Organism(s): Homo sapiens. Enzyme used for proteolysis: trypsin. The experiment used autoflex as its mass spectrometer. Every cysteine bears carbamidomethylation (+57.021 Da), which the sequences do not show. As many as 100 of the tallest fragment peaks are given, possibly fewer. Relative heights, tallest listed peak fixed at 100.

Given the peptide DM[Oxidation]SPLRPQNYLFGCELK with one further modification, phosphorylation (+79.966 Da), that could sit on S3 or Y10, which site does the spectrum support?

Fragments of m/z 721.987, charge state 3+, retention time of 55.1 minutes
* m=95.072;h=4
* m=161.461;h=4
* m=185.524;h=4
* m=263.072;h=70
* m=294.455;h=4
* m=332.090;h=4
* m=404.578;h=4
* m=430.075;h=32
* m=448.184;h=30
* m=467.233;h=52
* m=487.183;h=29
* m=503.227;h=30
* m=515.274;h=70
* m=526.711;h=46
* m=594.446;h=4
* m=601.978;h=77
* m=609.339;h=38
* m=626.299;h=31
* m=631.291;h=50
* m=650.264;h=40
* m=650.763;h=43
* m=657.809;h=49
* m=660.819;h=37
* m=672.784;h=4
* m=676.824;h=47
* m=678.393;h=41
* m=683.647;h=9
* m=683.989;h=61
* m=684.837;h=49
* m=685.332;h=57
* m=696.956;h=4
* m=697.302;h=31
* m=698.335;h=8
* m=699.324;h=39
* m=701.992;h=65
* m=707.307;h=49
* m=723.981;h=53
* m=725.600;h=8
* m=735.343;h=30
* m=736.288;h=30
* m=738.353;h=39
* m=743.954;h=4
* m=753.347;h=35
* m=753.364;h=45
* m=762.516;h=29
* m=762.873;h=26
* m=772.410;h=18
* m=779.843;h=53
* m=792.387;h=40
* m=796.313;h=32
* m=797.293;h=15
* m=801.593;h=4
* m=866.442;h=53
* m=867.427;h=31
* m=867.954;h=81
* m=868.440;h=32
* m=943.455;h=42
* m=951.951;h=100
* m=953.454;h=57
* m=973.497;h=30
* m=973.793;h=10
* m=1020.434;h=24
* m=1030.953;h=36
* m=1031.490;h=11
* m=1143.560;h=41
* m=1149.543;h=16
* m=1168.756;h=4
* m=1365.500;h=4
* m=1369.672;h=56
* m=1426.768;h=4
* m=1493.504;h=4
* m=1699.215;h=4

Site assignment: S3 (DM[Oxidation]S[Phospho]PLRPQNYLFGCELK). y11^2 at 684.837, y14^2 at 867.954 and y9 at 1143.560 can be matched with the modification on S3, but not with it on Y10.

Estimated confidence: very high
Peak annotations:
- b2, 263.072
- b3-H3PO4, 332.090
- b3, 430.075
- int. PQNY, 503.227
- y11^2, 684.837
- b11-H2O^2, 697.302
- b6-H3PO4, 698.335
- y6-H2O, 735.343
- y6, 753.364
- y12^2, 762.873
- b12^2, 779.843
- b6, 796.313
- y7, 866.442
- y14^2, 867.954
- y9, 1143.560